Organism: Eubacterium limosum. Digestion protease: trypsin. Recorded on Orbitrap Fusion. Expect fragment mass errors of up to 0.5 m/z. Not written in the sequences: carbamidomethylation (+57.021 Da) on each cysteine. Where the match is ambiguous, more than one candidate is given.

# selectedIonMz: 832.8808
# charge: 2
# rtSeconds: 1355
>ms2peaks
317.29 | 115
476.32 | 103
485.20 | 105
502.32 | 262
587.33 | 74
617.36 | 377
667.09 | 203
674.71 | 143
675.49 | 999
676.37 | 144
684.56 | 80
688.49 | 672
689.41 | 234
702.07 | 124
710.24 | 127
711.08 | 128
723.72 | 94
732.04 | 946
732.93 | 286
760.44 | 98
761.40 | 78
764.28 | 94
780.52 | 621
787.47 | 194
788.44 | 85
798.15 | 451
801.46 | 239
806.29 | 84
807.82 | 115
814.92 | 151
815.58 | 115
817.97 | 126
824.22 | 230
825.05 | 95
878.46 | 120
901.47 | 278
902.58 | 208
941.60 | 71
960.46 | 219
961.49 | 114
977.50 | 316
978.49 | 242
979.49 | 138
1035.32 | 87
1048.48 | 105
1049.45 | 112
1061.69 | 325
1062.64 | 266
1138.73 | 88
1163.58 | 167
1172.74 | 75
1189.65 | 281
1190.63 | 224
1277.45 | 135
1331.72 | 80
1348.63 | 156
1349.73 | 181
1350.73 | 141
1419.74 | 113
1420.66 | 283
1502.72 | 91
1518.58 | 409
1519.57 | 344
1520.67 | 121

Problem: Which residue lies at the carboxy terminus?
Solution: K, lysine.

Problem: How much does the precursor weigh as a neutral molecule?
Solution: The value is 1663.747 Da, the product of (m/z − 1.00728) and 2.

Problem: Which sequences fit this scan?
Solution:
#1 AMICQCNVADNAAVK, probability 99%

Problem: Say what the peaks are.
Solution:
  317.29 y(3)
  502.32 y(5)
  617.36 y(6)
  688.49 y(7)
  787.47 y(8)
  901.47 y(9)
  1061.69 y(10)
  1189.65 y(11)
  1349.73 y(12)
  675.49 y(12) 2+
  732.04 y(13) 2+
  476.32 b(4)
  764.28 b(6)
  878.46 b(7)
  977.50 b(8)
  1048.48 b(9)
  1163.58 b(10)
  1277.45 b(11)
  1348.63 b(12)
  1419.74 b(13)
  1518.58 b(14)
  1172.74 y(11)-NH3
  587.33 b(5)-NH3
  960.46 b(8)-NH3
  824.22 parent-H2O 2+
  689.41 y(7) isotope
  788.44 y(8) isotope
  961.49 b(8)-NH3 isotope
  978.49 b(8) isotope
  1062.64 y(10) isotope
  1190.63 y(11) isotope
  1350.73 y(12) isotope
  1519.57 b(14) isotope

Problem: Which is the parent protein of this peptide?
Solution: 3-oxoacyl-[acyl-carrier-protein] reductase (fabG, A0AAC9W4D5), residues 57 to 71 (not unique: other genes encoding it, 1).

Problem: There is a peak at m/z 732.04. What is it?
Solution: The signal at m/z 732.04 corresponds to y(13) 2+, namely the last 13 residues (ICQCNVADNAAVK), charge 2+.